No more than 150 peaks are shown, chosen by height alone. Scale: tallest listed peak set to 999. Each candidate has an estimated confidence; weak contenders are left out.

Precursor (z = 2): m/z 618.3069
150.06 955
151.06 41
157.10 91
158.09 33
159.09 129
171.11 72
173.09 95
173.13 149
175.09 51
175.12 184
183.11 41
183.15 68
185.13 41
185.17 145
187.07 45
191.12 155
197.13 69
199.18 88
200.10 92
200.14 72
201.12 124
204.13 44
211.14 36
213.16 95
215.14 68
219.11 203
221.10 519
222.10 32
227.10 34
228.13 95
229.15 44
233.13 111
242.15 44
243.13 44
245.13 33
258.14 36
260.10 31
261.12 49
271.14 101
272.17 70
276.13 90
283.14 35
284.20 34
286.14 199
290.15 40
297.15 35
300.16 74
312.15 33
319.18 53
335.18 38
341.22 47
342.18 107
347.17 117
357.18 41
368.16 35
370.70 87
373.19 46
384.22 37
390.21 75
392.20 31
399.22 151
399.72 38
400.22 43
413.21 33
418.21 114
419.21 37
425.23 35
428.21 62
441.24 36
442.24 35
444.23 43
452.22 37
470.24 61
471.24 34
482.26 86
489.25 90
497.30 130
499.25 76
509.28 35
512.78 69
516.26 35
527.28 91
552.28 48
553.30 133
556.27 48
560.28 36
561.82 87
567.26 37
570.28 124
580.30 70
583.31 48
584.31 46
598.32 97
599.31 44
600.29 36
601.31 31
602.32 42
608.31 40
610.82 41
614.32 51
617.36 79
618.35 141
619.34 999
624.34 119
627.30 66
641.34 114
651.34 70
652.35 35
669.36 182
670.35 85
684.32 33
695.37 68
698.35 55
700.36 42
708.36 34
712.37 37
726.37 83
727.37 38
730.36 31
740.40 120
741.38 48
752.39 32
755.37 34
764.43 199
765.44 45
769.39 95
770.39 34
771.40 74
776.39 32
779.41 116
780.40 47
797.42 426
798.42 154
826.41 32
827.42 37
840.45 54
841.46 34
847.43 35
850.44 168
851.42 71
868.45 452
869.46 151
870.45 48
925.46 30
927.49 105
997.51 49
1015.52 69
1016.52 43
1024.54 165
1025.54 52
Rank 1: VGELGAAAAGAFAM
Confidence: 99%
Molecular formula: C54H86N14O17S; Monoisotopic mass: 1234.6016 Da; Measured neutral mass: 1234.599 Da; Peptide ends: one end was not made by the enzyme
Peak assignments:
ion	m/z
y1	150.06
y2	221.10
y6	567.26
b2	157.10
b3	286.14
b6	527.28
b7	598.32
b8	669.36
b9	740.40
b10	797.42
b11	868.45
b12	1015.52
b6-H2O	509.28
b7-H2O	580.30
b8-H2O	651.34
b10-H2O	779.41
b11-H2O	850.44
b12-H2O	997.51
a3	258.14
a11	840.45
internal-GAA	200.10
internal-LGA	242.15
internal-GAAA	271.14
internal-GAF	276.13
internal-AFA	290.15
internal-GEL	300.16
internal-AGAF	347.17
internal-GELG	357.18
y1+i	151.06
y2+i	222.10
b8-H2O+i	652.35
b10+i	798.42
a11+i	841.46
b11+i	869.46
b12+i	1016.52

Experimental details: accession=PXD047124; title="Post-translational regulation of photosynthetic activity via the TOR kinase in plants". The specimen is from Nicotiana benthamiana. Sample details: material: leaf; treatment: AZD-8055 (TOR inhibitor); dose: 10 µM. The peptides come from proteins digested with trypsin. Fragment spectra were generated by HCD and measured on Q Exactive.